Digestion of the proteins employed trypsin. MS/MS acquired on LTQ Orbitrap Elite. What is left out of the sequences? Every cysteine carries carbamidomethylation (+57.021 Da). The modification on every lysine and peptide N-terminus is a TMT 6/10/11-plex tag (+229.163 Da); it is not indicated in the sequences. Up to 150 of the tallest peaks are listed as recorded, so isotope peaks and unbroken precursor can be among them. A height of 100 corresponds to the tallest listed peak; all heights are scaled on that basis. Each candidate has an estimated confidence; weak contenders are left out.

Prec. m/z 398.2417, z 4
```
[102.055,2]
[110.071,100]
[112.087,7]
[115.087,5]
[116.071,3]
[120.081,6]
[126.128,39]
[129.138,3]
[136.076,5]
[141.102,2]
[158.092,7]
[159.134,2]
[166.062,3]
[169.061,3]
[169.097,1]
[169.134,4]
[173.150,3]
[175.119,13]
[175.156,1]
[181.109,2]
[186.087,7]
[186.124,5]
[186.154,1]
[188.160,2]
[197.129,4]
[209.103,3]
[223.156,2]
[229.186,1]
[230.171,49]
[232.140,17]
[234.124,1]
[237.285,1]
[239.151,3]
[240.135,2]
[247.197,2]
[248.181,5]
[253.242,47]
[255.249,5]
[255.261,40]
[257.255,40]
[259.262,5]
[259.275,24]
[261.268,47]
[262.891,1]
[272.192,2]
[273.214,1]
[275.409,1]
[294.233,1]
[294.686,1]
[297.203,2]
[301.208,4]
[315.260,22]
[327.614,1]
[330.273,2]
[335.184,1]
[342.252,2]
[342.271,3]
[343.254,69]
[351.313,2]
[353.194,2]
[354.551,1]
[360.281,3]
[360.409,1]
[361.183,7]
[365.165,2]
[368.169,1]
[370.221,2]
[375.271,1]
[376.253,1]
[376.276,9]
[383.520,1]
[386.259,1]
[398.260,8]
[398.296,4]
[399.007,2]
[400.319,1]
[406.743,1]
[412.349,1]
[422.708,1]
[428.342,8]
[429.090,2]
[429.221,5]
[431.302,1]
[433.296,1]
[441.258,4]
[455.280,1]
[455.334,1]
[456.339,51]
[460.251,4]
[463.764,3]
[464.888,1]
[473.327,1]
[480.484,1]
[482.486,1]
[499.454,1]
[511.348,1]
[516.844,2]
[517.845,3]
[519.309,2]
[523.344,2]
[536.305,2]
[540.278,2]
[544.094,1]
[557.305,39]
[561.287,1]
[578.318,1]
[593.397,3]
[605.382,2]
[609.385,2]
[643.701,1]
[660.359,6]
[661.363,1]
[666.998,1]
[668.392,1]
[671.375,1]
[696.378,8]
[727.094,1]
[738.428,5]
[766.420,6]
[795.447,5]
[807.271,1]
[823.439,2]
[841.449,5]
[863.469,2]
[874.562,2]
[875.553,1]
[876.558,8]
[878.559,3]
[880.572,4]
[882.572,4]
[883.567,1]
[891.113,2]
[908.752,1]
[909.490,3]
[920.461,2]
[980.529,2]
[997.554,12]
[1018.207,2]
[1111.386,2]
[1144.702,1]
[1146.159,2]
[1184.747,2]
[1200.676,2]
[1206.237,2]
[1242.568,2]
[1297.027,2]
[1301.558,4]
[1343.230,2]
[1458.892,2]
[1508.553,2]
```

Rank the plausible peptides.
#1 LIHANVRPVEGR [99%]

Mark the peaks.
102.055 = imm(E), 110.071 = imm(H), 112.087 = imm(R-NH3), 126.128 = reporter ion, 129.138 = reporter ion, 158.092 = y1-NH3, 169.134 = internal PV-CO, 175.119 = y1, 181.109 = internal HA-CO, 186.087 = internal AN, 197.129 = internal PV, 209.103 = internal HA, 230.171 = whole tag, 232.140 = y2, 297.203 = b3^2+, 315.260 = a1, 343.254 = b1, 361.183 = y3, 370.221 = internal NVR, 406.743 = y7^2+, 428.342 = a2, 441.258 = internal ANVR, 456.339 = b2, 460.251 = y4, 463.764 = y8^2+, 540.278 = y5-NH3, 557.305 = y5, 593.397 = b3, 696.378 = y6-NH3, 795.447 = y7-NH3, 909.490 = y8-NH3, 980.529 = y9-NH3, 997.554 = y9

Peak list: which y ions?
y1, y2, y3, y4, y5, y7, y8 and y9.

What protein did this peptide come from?
Phytanoyl-CoA dioxygenase (MGAL_10B077246, A0A8B6CR31), residues 208 to 219.

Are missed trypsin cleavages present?
No.

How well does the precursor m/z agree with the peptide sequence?
Against the calculated m/z of 398.2414, the error is +0.8 ppm.